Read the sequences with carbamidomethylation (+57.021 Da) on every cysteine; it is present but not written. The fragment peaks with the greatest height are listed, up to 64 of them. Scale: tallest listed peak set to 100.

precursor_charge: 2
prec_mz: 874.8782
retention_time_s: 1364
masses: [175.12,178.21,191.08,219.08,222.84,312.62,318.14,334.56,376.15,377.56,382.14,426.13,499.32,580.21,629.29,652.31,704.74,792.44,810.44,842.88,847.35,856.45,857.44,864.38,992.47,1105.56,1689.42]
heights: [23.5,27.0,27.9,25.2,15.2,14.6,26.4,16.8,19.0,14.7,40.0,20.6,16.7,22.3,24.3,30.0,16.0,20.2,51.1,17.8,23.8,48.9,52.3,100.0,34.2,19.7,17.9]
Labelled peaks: a2+ 191.08, b2+ 219.08, b3-CH4SO+ 318.14, internal M(+15.99)DI 376.15, b3+ 382.14, internal YM(+15.99)D 426.13, b5-CH4SO+ 580.21, y5+ 652.31, parent-CH4SO++ 842.88, y7-NH3+ 847.35, y7+ 864.38, y8+ 992.47, y9+ 1105.56
Hits: {"M(+15.99)AYM(+15.99)DIKPDNYNNK": "90%"}
Modified residues: oxidation on M1 and oxidation on M4; Molecular formula: C74H113N19O26S2; Monoisotopic mass: 1747.7546 Da; Source protein: Peptidase family S33-like protein (Fjoh_2626, A5FGM2); Precursor neutral mass: 1747.742 Da; Order taken from the database: M1-A2, M4-D5, P8-D9, N10-K14

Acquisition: The sample was taken from Flavobacterium johnsoniae UW101. Sample details: strain: UW101; material: soluble fraction; extract: SDS-PAGE gel bands, trypsin digest. Cleavage enzyme: trypsin. Instrument: Orbitrap Fusion Lumos.